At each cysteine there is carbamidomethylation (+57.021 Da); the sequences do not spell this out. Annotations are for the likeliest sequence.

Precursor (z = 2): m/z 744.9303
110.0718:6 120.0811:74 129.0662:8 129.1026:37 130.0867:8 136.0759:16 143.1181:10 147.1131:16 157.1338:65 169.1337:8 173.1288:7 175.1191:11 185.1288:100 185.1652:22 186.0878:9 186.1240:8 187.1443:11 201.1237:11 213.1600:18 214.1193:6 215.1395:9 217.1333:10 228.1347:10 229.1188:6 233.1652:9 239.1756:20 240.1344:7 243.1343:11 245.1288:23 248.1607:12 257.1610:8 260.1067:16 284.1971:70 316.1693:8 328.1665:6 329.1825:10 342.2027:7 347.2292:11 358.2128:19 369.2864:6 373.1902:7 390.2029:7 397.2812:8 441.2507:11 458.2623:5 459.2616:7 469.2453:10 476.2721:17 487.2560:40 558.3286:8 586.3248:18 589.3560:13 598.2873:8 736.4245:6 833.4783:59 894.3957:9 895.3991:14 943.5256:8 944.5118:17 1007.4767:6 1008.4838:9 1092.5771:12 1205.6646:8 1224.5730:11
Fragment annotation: 147.1131: y1 | 248.1607: y2 | 347.2292: y3 | 476.2721: y4 | 589.3560: y5 | 736.4245: y6 | 833.4783: y7 | 1092.5771: y9 | 1205.6646: y10 | 185.1288: b2 | 284.1971: b3 | 397.2812: b4 | 129.1026: y1-H2O | 130.0867: y1-NH3 | 458.2623: y4-H2O | 943.5256: y8-H2O | 944.5118: y8-NH3 | 157.1338: a2 | 369.2864: a4 | 173.1288: int(VT-CO) | 185.1652: int(LV-CO) | 201.1237: int(VT) | 213.1600: int(LV) | 215.1395: int(LE-CO) | 217.1333: int(PF-CO) | 229.1188: int(EV) | 243.1343: int(LE) | 245.1288: int(PF) | 260.1067: int(MQ) | 342.2027: int(LEV) | 358.2128: int(PFL) | 373.1902: int(IMQ) | 390.2029: int(FLE) | 487.2560: int(PFLE) | 586.3248: int(PFLEV) | 120.0811: imm. F
Proposed sequence: ALVIMQPFLEVTK [99%]
PTMs: none
Theoretical neutral mass: 1487.8422 Da
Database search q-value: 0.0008
Protein match: Carbonyl reductase [NADPH] 2 (Cbr2, P08074)
Measured neutral mass: 1487.846 Da

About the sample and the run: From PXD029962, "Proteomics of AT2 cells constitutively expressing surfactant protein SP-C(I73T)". In terms of species, the sample is from Mus musculus. Digest: trypsin. Spectra from Q Exactive HF, fragmentation method HCD.